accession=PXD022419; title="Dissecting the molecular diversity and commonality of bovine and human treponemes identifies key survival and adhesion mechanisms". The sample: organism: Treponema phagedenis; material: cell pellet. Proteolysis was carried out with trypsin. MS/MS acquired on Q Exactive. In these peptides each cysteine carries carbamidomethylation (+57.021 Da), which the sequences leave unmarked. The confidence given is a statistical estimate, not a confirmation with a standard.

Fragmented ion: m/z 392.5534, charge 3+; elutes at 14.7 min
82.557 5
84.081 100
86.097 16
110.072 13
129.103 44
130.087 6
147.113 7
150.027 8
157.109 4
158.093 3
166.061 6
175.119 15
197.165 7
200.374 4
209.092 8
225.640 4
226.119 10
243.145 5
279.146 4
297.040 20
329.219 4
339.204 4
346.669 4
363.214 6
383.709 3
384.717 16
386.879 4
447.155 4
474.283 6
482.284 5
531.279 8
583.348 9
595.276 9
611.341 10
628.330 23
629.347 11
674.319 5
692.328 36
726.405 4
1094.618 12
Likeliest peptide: KINKPSDM(+15.99)VK (85%) / KNIKPSDM(+15.99)VK (5%)
Mods: oxidation on M8
Elemental formula: C50H90N14O16S
Monoisotopic mass: 1174.6380 Da
Error: +0.3 ppm
Intensity explained: 58%
Bond coverage: 3 of 9
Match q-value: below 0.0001
From protein: Cytidylate kinase (rpsA, A0A0B7GP67)
Neutral mass: 1174.638 Da
Residues whose order the peaks leave open: K1-K4, S6-V9
Fragment annotation under the best match:
82.557 5 unknown
84.081 100 imm K-17
86.097 16 imm L/I
110.072 13 unknown
129.103 44 y1-18
130.087 6 y1-17
147.113 7 y1
150.027 8 unknown
157.109 4 unknown
158.093 3 unknown
166.061 6 unknown
175.119 15 unknown
197.165 7 unknown
200.374 4 unknown
209.092 8 unknown
225.640 4 unknown
226.119 10 unknown
243.145 5 unknown
279.146 4 unknown
297.040 20 unknown
329.219 4 y3-64
339.204 4 b3-17
346.669 4 y6^2
363.214 6 unknown
383.709 3 b7-17^2
384.717 16 unknown
386.879 4 parent-17^3
447.155 4 unknown
474.283 6 unknown
482.284 5 unknown
531.279 8 y5-64
583.348 9 unknown
595.276 9 y5
611.341 10 unknown
628.330 23 y6-64
629.347 11 unknown
674.319 5 y6-18
692.328 36 y6
726.405 4 unknown
1094.618 12 unknown